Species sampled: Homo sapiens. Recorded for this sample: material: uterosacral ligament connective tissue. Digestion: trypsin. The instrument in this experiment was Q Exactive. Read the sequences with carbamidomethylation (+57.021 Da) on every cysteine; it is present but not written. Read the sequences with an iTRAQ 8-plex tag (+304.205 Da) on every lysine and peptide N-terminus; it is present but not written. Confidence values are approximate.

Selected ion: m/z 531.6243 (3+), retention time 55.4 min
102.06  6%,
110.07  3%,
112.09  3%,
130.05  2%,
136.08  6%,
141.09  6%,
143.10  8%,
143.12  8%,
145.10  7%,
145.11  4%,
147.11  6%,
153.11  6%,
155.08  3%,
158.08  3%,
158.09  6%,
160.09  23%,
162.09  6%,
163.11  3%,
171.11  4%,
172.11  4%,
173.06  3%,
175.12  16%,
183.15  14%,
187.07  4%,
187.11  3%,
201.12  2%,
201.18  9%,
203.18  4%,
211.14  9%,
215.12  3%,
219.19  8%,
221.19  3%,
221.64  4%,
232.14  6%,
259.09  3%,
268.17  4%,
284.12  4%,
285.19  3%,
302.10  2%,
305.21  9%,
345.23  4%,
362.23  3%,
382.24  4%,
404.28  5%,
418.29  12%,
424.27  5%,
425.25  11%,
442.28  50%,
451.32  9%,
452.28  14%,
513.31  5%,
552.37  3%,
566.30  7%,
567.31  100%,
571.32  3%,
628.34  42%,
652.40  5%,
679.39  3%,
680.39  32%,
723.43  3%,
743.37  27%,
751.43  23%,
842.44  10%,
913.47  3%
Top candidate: FDIAVDGEPLGR (99%)
Mods: only the fixed ones; Formula: C64[13C]7H113N18[15N]O22; Calculated monoisotopic mass: 1591.8513 Da; Backbone bonds with an ion: 11 of 11; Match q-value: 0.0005; Taxon: Homo sapiens; Stretches of unproven order: none
Matched peaks:
175.12 y1
232.14 y2
345.23 y3
442.28 y4
221.64 y4++
571.32 y5
628.34 y6
743.37 y7
842.44 y8
913.47 y9
452.28 b1
567.31 b2
680.39 b3
751.43 b4
158.09 y1-NH3
215.12 y2-NH3
425.25 y4-NH3
652.40 a3
723.43 a4
143.12 internal AV-CO
171.11 internal AV
173.06 internal DG
183.15 internal PL-CO
187.07 internal GE
211.14 internal PL
268.17 internal PLG
284.12 internal GEP
302.10 internal DGE
102.06 E immonium
112.09 R-NH3 immonium